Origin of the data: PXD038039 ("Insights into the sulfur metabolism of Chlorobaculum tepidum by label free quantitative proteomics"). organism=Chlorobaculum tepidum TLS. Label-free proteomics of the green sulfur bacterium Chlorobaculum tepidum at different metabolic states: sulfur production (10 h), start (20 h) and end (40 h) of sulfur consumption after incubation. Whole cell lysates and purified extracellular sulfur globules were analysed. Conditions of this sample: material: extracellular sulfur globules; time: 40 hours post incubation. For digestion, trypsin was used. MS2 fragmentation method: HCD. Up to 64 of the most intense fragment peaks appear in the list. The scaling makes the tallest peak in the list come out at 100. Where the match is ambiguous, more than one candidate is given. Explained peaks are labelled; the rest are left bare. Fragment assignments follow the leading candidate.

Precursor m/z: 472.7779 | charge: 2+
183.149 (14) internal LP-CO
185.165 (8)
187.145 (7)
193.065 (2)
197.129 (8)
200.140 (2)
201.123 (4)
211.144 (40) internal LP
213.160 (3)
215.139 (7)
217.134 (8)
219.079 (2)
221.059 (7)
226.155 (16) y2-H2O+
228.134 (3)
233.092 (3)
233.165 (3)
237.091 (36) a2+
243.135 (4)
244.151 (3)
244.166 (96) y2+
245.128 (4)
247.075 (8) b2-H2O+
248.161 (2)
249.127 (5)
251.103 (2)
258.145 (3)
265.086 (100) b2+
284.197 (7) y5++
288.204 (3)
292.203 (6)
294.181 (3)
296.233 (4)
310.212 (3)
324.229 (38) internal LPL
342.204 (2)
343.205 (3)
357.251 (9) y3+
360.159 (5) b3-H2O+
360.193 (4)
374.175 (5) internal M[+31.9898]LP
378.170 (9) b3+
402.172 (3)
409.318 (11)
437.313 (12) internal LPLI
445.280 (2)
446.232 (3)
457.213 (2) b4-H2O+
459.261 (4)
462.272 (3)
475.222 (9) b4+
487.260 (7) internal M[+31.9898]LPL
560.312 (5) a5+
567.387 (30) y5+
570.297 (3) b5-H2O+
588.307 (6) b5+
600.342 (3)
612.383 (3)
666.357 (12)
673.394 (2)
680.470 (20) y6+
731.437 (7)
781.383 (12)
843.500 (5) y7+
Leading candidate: TM[+31.9898]LPLIPK
Posterior probability: 0.90
Chemical formula: C43H77N9O12S
Precursor error: +0.0 ppm
Explained intensity: 73%
Backbone bonds with an ion: 6 of 7
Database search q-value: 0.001
Protein's organism: Chlorobaculum tepidum
Precursor neutral mass: 943.541 Da
Stretches of unproven order: P7-K8